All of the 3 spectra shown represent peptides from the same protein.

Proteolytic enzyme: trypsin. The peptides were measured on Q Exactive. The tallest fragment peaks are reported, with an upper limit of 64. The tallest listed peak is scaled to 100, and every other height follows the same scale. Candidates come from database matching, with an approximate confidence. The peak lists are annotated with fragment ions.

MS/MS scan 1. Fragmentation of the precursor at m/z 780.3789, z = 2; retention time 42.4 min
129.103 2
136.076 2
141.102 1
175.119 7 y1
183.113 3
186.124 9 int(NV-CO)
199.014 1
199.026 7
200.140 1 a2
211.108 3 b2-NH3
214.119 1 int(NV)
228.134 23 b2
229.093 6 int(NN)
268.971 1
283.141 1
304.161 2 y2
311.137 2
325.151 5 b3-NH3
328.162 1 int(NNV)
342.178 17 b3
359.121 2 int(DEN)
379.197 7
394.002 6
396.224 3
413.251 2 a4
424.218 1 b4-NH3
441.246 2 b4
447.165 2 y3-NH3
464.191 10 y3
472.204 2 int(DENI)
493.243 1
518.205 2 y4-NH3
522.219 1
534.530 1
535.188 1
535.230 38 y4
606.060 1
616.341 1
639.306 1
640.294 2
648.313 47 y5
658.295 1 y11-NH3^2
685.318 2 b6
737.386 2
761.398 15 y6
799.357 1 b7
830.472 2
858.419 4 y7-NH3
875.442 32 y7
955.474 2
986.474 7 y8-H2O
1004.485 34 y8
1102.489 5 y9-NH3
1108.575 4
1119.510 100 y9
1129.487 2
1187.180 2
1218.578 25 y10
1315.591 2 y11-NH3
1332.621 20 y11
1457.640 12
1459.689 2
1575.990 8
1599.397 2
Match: LNNVDENIIAC(+57.02)ER
P(correct): 99%
Other candidates: none

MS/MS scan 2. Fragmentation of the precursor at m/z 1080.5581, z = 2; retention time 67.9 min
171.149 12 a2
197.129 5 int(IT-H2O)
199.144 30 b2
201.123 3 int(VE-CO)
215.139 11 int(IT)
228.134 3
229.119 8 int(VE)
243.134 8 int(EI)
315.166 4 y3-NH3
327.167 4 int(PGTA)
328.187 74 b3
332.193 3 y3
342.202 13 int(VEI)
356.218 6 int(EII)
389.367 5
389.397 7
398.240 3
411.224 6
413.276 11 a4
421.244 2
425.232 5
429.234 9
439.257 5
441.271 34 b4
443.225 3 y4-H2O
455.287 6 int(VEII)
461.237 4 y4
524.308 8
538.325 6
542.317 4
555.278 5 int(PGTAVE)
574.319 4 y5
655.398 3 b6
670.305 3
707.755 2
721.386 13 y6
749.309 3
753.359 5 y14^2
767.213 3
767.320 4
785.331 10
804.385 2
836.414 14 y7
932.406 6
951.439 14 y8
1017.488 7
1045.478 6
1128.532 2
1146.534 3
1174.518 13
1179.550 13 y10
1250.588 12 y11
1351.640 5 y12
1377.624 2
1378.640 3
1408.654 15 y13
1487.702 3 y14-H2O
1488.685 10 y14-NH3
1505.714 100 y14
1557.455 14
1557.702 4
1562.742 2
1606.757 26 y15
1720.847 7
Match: VVEIITPGTAVEDDFLEQGK
P(correct): 99%
Other candidates: none

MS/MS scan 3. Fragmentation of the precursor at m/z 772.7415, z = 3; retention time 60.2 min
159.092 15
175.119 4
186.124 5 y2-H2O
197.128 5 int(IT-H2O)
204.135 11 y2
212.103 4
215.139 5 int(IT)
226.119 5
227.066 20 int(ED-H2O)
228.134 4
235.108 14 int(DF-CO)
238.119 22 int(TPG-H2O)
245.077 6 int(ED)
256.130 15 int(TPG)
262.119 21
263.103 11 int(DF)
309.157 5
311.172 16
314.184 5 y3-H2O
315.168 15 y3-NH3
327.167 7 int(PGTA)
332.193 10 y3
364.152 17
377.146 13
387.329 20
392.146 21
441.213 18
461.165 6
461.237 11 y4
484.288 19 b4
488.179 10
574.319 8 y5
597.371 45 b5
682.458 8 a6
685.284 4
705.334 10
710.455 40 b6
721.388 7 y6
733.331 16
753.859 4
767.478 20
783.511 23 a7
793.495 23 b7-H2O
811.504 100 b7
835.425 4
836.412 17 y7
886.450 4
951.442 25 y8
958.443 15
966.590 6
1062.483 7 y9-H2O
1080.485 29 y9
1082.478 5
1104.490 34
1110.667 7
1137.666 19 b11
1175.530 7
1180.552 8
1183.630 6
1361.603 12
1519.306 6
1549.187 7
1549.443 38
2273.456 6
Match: RVVEIITPGTAVEDDFLEQGK
P(correct): 99%
Other candidates: none

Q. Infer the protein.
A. DNA mismatch repair protein MutS (mutS, A0A0B7GVD8, Treponema phagedenis).

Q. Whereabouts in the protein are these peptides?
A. RVVEIITPGTAVEDDFLEQGK (98-118), VVEIITPGTAVEDDFLEQGK (99-118), LNNVDENIIACER (526-538).

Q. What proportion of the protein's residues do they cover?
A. 34 of 882 residues (4%).